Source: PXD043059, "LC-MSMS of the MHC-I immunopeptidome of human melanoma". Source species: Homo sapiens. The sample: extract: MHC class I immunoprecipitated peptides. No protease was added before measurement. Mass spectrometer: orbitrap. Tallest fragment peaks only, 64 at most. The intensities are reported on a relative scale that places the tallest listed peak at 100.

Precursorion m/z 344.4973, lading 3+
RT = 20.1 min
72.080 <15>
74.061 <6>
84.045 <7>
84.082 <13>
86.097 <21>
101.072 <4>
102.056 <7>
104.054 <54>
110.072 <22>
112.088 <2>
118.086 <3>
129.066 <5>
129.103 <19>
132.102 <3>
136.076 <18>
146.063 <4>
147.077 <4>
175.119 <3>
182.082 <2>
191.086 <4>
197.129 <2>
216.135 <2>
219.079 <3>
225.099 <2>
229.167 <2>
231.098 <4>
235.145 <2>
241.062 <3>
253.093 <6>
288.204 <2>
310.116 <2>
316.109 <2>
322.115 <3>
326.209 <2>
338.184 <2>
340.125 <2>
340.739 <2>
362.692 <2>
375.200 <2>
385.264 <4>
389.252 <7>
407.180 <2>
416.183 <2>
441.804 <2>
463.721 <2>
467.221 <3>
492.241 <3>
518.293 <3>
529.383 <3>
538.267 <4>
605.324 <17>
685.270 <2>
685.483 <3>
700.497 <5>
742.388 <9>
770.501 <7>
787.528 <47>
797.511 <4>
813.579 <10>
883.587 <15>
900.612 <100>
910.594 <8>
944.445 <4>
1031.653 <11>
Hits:
1) SSDHSETRL (firm)
Formula: C40H66N14O18 | Error: +2.1 ppm | Cleavages seen: 7 of 8 | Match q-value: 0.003 | From protein: Transmembrane protein 71 (TMEM71, Q6P5X7) | Location: 221-229 | Taxon: Homo sapiens | Neutral mass: 1030.470 Da | Residues whose order the peaks leave open: S2-D3
Assigned peaks: 74.061 = immonium T | 84.045 = immonium E-18 | 86.097 = immonium L/I | 102.056 = immonium E | 110.072 = immonium H | 112.088 = immonium R-17 | 132.102 = y1 | 147.077 = a2 | 288.204 = y2 | 322.115 = b6^2+ | 362.692 = y6-18^2+ | 389.252 = y3 | 463.721 = y8-18^2+ | 518.293 = y4 | 605.324 = y5 | 742.388 = y6 | 944.445 = y8